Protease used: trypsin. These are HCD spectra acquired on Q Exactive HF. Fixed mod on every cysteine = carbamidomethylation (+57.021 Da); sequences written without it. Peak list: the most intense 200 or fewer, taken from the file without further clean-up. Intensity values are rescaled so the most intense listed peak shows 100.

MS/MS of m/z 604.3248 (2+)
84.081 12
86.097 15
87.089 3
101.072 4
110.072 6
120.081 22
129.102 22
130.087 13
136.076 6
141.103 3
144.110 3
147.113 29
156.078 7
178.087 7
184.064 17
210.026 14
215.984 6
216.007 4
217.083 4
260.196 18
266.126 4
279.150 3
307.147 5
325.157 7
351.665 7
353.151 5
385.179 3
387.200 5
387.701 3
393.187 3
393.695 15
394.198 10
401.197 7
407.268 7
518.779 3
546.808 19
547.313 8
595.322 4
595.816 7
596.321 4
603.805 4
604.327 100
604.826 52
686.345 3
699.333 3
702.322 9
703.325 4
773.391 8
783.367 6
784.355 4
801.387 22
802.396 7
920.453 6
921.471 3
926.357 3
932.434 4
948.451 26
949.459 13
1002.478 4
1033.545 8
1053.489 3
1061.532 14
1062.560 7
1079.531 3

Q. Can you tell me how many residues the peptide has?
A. Its length is 10 residues.

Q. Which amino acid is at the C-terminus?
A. The residue is lysine (K).

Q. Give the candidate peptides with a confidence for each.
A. DTSRNQVFLK, 98%

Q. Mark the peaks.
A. parent 2+ = 604.327, parent 2+ M+1 = 604.826, y1 = 147.113, b8 = 948.451, imm. F = 120.081, b7 = 801.387, y1-H2O = 129.102, y9 2+ = 546.808, y2 = 260.196, imm. L/I = 86.097, b9 = 1061.532, b8 M+1 = 949.459, y1-NH3 = 130.087, imm. K-NH3 = 84.081, b6 = 702.322, a9 = 1033.545, a7 = 773.391, y9 2+ M+1 = 547.313, y3 = 407.268, b7 2+ = 401.197, b7 M+1 = 802.396, parent-NH3 2+ = 595.816, b6 2+ = 351.665, b7-H2O = 783.367, parent-NH3 2+ M+1 = 596.321, parent-H2O 2+ = 595.322, imm. Q = 101.072, b6 M+1 = 703.325, b7-NH3 = 784.355, b2 = 217.083

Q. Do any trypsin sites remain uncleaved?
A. 1, after R4.

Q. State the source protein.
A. Immunoglobulin heavy variable V8-12 (Ighv8-12, A0A0G2JDE1), residues 93 to 102.

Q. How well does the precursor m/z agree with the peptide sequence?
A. The error is -0.5 ppm relative to the theoretical m/z of 604.3251.